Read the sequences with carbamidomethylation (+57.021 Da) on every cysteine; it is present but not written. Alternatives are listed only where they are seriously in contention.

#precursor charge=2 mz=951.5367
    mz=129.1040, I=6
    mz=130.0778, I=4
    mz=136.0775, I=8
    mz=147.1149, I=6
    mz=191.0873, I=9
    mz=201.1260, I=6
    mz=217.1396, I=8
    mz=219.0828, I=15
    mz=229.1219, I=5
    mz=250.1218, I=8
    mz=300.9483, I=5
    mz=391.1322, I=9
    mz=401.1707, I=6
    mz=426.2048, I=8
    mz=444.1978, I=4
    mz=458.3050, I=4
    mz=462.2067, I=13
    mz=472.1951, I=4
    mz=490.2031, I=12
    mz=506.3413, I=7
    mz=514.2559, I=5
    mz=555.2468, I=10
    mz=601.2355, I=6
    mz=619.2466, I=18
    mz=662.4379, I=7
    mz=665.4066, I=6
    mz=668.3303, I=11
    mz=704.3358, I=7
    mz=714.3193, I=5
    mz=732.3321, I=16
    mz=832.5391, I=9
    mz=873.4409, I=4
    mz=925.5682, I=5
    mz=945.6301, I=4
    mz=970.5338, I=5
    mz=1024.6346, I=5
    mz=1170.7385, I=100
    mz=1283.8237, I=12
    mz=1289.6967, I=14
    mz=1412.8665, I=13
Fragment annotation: y1 at 147.1149; y4 at 506.3413; y6 at 662.4379; y8 at 832.5391; y9 at 945.6301; y11 at 1170.7385; y12 at 1283.8237; y13 at 1412.8665; b2 at 219.0828; b4 at 391.1322; b5 at 490.2031; b6 at 619.2466; b7 at 732.3321; y1-H2O at 129.1040; b5-CH4SO at 426.2048; b5-H2O at 472.1951; b6-CH4SO at 555.2468; b6-H2O at 601.2355; b7-CH4SO at 668.3303; b7-H2O at 714.3193; a2 at 191.0873; a5 at 462.2067; a7 at 704.3358; internal-VE-CO at 201.1260; internal-VE at 229.1219; internal-N[Deamidated]GVE at 401.1707
Match: M[Oxidation]AN[Deamidated]GVEIPQLGLGVFLVK - 95%
PTMs: oxidation on M1 and deamidation on N3
Formula: C87H144N20O25S
Bond coverage: 10 of 17
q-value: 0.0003
Protein: Aldo/keto reductase (RAK27_15560, A0AAW9K955)
Position in protein: 11-28
Species: Carnobacterium maltaromaticum
Measured neutral mass: 1901.059 Da

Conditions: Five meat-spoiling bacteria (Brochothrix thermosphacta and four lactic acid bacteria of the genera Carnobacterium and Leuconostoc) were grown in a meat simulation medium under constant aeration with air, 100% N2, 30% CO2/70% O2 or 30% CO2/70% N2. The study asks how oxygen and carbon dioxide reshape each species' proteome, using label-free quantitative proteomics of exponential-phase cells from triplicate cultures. Recorded for this sample: material: bacterial cells; medium: meat simulation medium; time: exponential growth phase. Cleaved with trypsin. Peptides were fragmented with HCD and the spectra were recorded on Q Exactive HF-X.